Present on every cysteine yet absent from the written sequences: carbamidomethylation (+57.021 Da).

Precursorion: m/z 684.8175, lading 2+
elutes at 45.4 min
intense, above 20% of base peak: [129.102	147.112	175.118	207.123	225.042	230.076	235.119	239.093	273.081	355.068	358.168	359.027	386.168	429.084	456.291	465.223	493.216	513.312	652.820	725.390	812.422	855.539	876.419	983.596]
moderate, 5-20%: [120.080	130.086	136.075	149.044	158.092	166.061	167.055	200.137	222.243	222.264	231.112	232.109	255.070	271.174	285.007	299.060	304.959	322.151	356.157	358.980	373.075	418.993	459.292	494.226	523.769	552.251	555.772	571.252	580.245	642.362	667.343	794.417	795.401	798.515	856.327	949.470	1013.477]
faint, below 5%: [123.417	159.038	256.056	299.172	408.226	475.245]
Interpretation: (-17.03)-QFPHSM(+15.99)EPQLR - 99%
Calculated mass: 1367.6292 Da | Precursor mass error: -6.4 ppm | Intensity explained: 33% | Backbone bonds with an ion: 7 of 10 | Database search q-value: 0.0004 | Precursor neutral mass: 1367.620 Da
Peak assignments:
175.118,y(1)
812.422,y(7)-CH4SO
513.312,y(4)
652.820,precursor-CH4SO^2
725.390,y(6)-CH4SO
493.216,b(4)
465.223,a(4)
876.419,y(7)
642.362,y(5)
120.080,immonium F
1013.477,y(8)
555.772,y(9)^2
231.112,a(2)
356.157,b(3)
271.174,y(2)-NH3
523.769,y(9)-CH4SO^2
158.092,y(1)-NH3
552.251,a(5)
580.245,b(5)
856.327,b(7)

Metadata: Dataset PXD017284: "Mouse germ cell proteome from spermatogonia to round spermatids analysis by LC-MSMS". Organism(s): Mus musculus. Proteomic profiling of mouse male germ cells isolated at nine sub-stages of spermatogenesis, from spermatogonia through meiosis to round spermatids. Each sample's peptides were split into five high-pH fractions and each fraction was analysed three times. Sample conditions: material: male germ cells; fraction: fraction 3. Peptides were generated by digestion with trypsin. MS2 spectra: HCD, acquired on Q Exactive HF.